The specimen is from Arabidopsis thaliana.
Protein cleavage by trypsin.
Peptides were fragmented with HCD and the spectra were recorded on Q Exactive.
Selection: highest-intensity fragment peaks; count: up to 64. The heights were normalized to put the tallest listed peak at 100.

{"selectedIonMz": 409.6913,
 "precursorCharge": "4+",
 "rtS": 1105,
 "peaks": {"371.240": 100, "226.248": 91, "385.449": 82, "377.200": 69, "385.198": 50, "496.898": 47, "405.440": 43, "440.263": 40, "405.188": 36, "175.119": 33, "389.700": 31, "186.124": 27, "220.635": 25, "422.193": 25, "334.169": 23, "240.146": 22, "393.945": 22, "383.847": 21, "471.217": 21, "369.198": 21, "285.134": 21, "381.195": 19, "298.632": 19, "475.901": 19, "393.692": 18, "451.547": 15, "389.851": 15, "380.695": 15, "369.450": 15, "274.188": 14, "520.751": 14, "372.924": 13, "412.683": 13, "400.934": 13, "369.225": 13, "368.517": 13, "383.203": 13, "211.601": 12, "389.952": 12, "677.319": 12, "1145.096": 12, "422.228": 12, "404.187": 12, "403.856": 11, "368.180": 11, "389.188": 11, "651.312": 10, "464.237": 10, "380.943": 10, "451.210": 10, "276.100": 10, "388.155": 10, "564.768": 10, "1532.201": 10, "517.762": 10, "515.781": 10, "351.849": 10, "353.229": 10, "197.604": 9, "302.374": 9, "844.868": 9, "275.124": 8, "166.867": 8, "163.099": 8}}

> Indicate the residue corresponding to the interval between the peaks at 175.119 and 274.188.
The two peaks differ by 99.069; this matches valine (V), residue mass 99.068.

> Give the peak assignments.
371.240: y3 | 385.449: parent-H3PO4++++ M+1 | 385.198: parent-H3PO4++++ | 496.898: y12+++ | 405.440: parent-H2O++++ M+1 | 440.263: y4-H3PO4 | 405.188: parent-H2O++++ | 175.119: y1 | 186.124: y3++ | 220.635: y4-H3PO4++ | 422.193: b3 | 393.945: parent-CH4SO++++ M+1 | 471.217: y7++ | 285.134: b2 | 298.632: b5++ | 393.692: parent-CH4SO++++ | 451.547: y11+++ M+1 | 274.188: y2 | 520.751: y8++ | 372.924: y12++++ | 412.683: b7-H2O++ | 211.601: b3++ | 677.319: b6-H2O | 422.228: y7-H3PO4++ | 404.187: b3-H2O | 389.188: y6-NH3++ | 451.210: y11+++ | 276.100: internal M[Oxidation]Q | 353.229: y3-H2O | 275.124: internal HH

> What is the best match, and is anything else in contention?
FHHSSVM[Oxidation]QKS[Phospho]PVR - secure